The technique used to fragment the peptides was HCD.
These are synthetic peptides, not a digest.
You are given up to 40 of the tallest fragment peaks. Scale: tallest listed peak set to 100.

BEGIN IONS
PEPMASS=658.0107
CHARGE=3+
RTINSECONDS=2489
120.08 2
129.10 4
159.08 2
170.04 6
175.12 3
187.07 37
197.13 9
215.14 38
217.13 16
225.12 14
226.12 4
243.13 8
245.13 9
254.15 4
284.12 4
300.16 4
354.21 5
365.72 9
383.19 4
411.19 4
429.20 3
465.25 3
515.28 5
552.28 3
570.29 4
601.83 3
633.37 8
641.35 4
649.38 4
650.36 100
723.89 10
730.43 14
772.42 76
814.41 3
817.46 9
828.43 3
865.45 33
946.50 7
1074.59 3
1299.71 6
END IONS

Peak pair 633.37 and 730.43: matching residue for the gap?
The residue mass of proline (P) is 97.05, which matches the gap of 97.06.

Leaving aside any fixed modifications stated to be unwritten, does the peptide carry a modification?
No, there is none to report.

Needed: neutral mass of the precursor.
1971.010 Da, which is the difference m/z − 1.00728 multiplied by 3.

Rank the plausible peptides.
ELGEPFPGAKESPPTFLR (confidence 0.99)

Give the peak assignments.
immonium F 120.08
int GE-CO 159.08
y1+ 175.12
int GE 187.07
a2+ 215.14
int PF-CO 217.13
b2-H2O+ 225.12
int PGA 226.12
b2+ 243.13
int PF 245.13
int GEP 284.12
b3+ 300.16
int PGAK 354.21
y6++ 365.72
int SPPT 383.19
b4-H2O+ 411.19
b4+ 429.20
int PGAKES 570.29
y11++ 601.83
y5+ 633.37
y12-H2O++ 641.35
y12++ 650.36
y13++ 723.89
y6+ 730.43
y14++ 772.42
y7+ 817.46
y16++ 865.45
y8+ 946.50
y9+ 1074.59
y12+ 1299.71

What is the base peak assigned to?
That peak, m/z 650.36, is y12++: the last 12 residues (PGAKESPPTFLR), charge 2+.

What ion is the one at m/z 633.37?
Peak m/z 633.37 -> y5+: the last 5 residues (PTFLR), charge 1+.

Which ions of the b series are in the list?
b2, b3 and b4.

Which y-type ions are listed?
y1, y5, y6, y7, y8, y9, y11, y12, y13, y14 and y16.